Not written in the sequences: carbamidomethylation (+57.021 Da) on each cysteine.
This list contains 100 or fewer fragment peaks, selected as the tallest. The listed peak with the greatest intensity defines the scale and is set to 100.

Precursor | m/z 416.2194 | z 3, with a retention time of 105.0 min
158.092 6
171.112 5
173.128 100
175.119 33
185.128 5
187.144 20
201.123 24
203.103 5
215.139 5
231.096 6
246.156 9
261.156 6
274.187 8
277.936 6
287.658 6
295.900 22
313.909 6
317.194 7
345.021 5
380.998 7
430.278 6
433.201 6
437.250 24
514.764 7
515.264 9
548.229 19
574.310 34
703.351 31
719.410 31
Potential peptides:
1. SLETIEHYVR (confident, 99%)
Mass error: +0.8 ppm; Bond coverage: 6 of 9; Protein's organism: Pseudomonas aeruginosa; Neutral mass: 1245.636 Da
Assigned peaks:
- a2, 173.128
- y4, 574.310
- y1, 175.119
- y5, 703.351
- y3, 437.250
- b2, 201.123
- int(TI-CO), 187.144
- y2, 274.187
- y8-H2O²⁺, 514.764
- int(ET), 231.096
- y1-NH3, 158.092
- y4²⁺, 287.658
- int(TI), 215.139
- int(ET-CO), 203.103

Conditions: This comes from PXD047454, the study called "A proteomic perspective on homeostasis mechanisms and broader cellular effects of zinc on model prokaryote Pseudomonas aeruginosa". The sample analysed here came from Pseudomonas aeruginosa PAO1. The sample: material: cells; medium: M9 minimal medium; time: 16 h (mid-log phase). The sample was digested using trypsin. MS used: Q Exactive.